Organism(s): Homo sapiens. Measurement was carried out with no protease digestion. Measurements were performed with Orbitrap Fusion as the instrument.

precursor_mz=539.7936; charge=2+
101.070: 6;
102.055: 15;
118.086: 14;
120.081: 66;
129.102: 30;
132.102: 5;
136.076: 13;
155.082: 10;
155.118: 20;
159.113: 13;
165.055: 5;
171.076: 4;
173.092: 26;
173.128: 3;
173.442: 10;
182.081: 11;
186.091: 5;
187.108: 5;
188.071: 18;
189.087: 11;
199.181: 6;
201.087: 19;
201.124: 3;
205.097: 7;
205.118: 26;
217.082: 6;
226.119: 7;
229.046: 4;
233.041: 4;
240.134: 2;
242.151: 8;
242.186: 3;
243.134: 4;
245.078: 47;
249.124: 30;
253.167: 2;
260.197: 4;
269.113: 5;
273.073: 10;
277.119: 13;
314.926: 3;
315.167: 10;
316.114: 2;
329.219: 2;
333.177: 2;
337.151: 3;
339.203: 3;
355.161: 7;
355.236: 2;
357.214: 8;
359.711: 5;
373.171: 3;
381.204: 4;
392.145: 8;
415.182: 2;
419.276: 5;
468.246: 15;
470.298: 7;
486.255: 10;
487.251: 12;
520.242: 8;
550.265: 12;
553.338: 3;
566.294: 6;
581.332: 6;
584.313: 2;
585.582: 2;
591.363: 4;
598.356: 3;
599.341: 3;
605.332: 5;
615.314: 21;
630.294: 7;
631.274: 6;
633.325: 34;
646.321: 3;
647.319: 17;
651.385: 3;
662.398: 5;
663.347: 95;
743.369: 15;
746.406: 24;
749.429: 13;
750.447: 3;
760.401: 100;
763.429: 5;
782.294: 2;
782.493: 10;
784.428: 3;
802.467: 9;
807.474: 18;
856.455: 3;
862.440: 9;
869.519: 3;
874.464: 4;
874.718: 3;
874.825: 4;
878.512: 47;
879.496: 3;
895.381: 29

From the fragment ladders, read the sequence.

The precursor m/z of 539.7936 at charge 2+ translates to a neutral mass of 1077.573 Da.

y ladder, read from the C-terminal end, beginning with water plus a proton (19.018):
y1 118.086: +99.068 = V
y2 205.118: +87.032 = S
y3 333.177: +128.059 = Q
y? 802.467: +469.290 = a gap, left open
Spacing between the final y ion and MH+: 276.11 = a gap, perhaps E + F

b series (read from the N-terminus; start 1.007, a proton):
b2 277.119: +276.112 = a gap, perhaps E + F
b3 392.145: +115.026 = D
b4 520.242: +128.097 = K
b5 633.325: +113.083 = L/I
b6 746.406: +113.081 = L/I
b7 874.464: +128.058 = Q
Subtracting water and the last b ion from MH+: 186.11 = a gap, perhaps S + V

These singly charged ions give only part of the sequence: <276.112>DKLLQSV. Mass does not tell L from I, so L stands for either.

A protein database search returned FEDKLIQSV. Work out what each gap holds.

FE weighs 276.111, for the gap of 276.112.
Whole peptide: calculated 1077.571 Da, measured 1077.573.

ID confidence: almost certain, 99%
Peaks accounted for:
101.070  imm(Q)
102.055  imm(E)
118.086  y1
120.081  imm(F)
187.108  y2-18
205.118  y2
249.124  a2
277.119  b2
315.167  y3-18
333.177  y3
355.161  internal EDK-18
355.236  internal LIQ
357.214  internal DKL
373.171  internal EDK
392.145  b3
470.298  internal DKLI
486.255  internal EDKL
520.242  b4
605.332  a5
615.314  b5-18
633.325  b5
746.406  b6
802.467  y7
856.455  b7-18
874.464  b7